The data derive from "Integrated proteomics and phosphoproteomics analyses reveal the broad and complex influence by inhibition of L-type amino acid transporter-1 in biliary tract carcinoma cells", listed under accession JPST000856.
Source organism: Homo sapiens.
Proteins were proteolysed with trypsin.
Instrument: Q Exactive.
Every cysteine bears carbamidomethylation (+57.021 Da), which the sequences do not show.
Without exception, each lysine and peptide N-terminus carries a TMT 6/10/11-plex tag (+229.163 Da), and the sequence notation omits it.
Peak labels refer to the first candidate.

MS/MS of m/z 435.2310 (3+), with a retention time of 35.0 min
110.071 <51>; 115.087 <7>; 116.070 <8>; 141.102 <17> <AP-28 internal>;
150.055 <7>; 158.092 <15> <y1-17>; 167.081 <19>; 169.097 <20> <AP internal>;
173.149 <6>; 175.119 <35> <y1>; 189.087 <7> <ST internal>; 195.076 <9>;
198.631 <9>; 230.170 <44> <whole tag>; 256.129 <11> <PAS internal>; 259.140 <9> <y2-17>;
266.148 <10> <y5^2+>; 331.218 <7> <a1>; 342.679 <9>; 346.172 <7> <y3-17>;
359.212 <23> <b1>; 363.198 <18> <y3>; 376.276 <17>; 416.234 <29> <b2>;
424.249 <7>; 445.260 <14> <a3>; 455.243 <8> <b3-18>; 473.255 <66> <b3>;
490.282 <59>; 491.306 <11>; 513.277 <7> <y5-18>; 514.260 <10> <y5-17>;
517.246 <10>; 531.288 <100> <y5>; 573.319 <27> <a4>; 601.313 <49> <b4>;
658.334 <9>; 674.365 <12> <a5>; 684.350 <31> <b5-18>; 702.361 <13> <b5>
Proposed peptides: {"EGGQTAPASTR": "99%"}
PTMs: only the fixed ones | Formula: C50[13C]4H91N16[15N]O20 | Backbone bonds with an ion: 8 of 10 | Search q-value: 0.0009 | Observed mass: 1302.671 Da | Stretches of unproven order: P7-A8, S9-T10